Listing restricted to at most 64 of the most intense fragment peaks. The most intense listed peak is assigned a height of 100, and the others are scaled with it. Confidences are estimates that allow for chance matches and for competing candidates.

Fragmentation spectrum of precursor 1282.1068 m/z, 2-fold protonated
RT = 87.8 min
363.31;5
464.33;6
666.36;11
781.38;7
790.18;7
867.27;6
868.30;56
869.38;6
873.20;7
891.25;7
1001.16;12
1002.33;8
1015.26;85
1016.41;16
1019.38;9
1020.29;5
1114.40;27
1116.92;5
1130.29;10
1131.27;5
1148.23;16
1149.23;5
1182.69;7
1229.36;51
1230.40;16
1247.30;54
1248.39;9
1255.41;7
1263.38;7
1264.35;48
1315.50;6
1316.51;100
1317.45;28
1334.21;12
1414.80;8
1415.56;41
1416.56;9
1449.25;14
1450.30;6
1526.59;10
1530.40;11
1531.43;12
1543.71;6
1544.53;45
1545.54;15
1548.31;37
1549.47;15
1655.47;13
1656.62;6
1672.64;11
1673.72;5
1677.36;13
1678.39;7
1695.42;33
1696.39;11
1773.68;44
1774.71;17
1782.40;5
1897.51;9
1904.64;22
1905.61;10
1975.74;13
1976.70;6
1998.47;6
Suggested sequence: AQMQEAMTQEVSDVFSDTTTPIK(+6.02) - confident
Monoisotopic mass: 2562.1925 Da | Precursor mass error: +2.6 ppm | Intensity explained: 89% | Source protein: Vinculin (Vcl, Q64727) | Position in protein: 585-607 | Organism: Mus musculus | Precursor neutral mass: 2562.199 Da
Peak annotations: 1316.51 (y12+) | 1015.26 (y9+) | 868.30 (y8+) | 1247.30 (b11+) | 1229.36 (y11+) | 1544.53 (y14+) | 1773.68 (y16+) | 1415.56 (y13+) | 1548.31 (b14+) | 1695.42 (b15+) | 1317.45 (y12+ 13C) | 1114.40 (y10+) | 1904.64 (y17+) | 1774.71 (y16+ 13C) | 1016.41 (y9+ 13C) | 1148.23 (b10+) | 1230.40 (y11+ 13C) | 1549.47 (b14+ 13C) | 1545.54 (y14+ 13C) | 1449.25 (b13+) | 1975.74 (y18+) | 1655.47 (y15-NH3+) | 1677.36 (b15-H2O+) | 1334.21 (b12+) | 1001.16 (b9-H2O+) | 1530.40 (b14-H2O+) | 1672.64 (y15+) | 1696.39 (b15+ 13C) | 666.36 (y6+) | 1130.29 (b10-H2O+) | 1526.59 (y14-H2O+) | 1905.61 (y17+ 13C) | 1248.39 (b11+ 13C) | 1019.38 (b9+) | 1416.56 (y13+ 13C) | 1897.51 (b17+) | 1182.69 (y21++) | 790.18 (b7+) | 781.38 (y7+) | 891.25 (b8+) | 873.20 (b8-H2O+) | 869.38 (y8+ 13C) | 1656.62 (y15-NH3+ 13C) | 1976.70 (y18+ 13C) | 1998.47 (b18+) | 464.33 (y4+) | 1450.30 (b13+ 13C) | 1116.92 (y20++) | 1673.72 (y15+ 13C) | 1020.29 (b9+ 13C) | 1782.40 (b16+) | 1149.23 (b10+ 13C)

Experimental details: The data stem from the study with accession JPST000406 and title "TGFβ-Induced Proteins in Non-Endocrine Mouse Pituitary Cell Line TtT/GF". Origin (species): Mus musculus. Sample conditions: strain: TtT/GF; material: cultured cells; silac mix: vehicle (light) and SB431542 TGFβ receptor I inhibitor (heavy); fraction: fraction 1. Enzymatic digestion was performed using trypsin. Instrument for these spectra: LTQ Orbitrap. Low-resolution MS/MS; allow 0.5 m/z on fragment masses.